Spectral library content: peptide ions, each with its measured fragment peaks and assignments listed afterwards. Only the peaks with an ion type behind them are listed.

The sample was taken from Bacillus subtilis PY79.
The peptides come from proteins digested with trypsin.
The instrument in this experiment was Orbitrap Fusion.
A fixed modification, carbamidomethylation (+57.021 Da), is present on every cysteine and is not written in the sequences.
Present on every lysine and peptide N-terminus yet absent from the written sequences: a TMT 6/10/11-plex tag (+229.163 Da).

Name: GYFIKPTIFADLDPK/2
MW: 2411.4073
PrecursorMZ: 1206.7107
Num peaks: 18
230.171 44 cleaved tag
287.192 4 b1
376.277 10 y1
422.261 5 a2
450.257 11 b2
455.318 2 y2-H2O
473.330 100 y2
569.331 6 a3
597.326 22 b3
633.393 2 b7^2
682.417 6 a4
701.442 2 y4
710.410 10 b4
856.497 4 b11^2
1039.676 14 a5
1067.668 20 b5
1230.697 6 y9-H2O
1265.763 3 b7
Estimated confidence: 0.99

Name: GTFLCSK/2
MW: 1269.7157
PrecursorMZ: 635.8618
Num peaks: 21
120.081 3 immonium F
230.171 49 cleaved tag
259.198 3 a1
287.192 5 b1
360.246 6 a2
376.277 13 y1
388.241 8 b2
463.309 7 y2
507.315 6 a3
535.310 14 b3
620.399 5 a4
623.341 12 y3
648.394 12 b4
736.426 11 y4
780.431 5 a5
808.425 8 b5
867.458 2 a6
883.494 6 y5
895.457 4 b6
984.542 4 y6
1270.728 100 precursor
Estimated confidence: 0.99